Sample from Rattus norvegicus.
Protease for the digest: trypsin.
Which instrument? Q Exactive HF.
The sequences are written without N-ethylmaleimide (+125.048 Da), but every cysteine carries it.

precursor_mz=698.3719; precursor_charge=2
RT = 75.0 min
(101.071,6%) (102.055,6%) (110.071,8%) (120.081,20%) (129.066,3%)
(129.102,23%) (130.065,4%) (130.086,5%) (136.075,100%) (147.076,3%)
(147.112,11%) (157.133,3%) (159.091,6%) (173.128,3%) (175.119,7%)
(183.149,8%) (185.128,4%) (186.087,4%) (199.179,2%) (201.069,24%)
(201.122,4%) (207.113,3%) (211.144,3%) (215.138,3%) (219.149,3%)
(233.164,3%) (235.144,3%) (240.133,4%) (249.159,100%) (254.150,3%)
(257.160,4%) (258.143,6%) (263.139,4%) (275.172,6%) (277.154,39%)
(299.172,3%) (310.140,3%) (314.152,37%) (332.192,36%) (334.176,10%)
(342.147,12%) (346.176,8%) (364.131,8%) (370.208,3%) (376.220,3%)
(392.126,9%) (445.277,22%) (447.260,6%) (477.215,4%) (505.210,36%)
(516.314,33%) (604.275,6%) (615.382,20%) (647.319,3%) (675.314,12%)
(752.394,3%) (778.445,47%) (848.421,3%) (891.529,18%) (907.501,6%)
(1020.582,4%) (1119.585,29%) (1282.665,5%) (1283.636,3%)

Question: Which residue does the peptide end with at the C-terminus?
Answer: K, that is, lysine.

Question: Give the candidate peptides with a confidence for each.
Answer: {"LYCIYVAIGQK": "secure"}

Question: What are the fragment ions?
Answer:
ion	m/z
imm(Q)	101.071
y1-H2O	129.102
y1-NH3	130.086
imm(Y)	136.075
y1	147.112
int(AI-CO)	157.133
int(AI)	185.128
int(GQ)	186.087
int(YV-CO)	235.144
a2	249.159
y2-H2O	257.160
y2-NH3	258.143
int(YV)	263.139
y2	275.172
b2	277.154
int(IGQ)	299.172
int(CI-CO)	314.152
y3	332.192
int(YVA)	334.176
int(CI)	342.147
int(YC-CO)	364.131
int(AIGQ)	370.208
int(IYV)	376.220
int(YC)	392.126
y4	445.277
int(IYVA)	447.260
a3	477.215
b3	505.210
y5	516.314
int(CIYV)	604.275
y6	615.382
y7	778.445
y8	891.529
y9	1119.585

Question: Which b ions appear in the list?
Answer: b2 and b3.

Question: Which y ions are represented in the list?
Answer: y1, y2, y3, y4, y5, y6, y7, y8 and y9.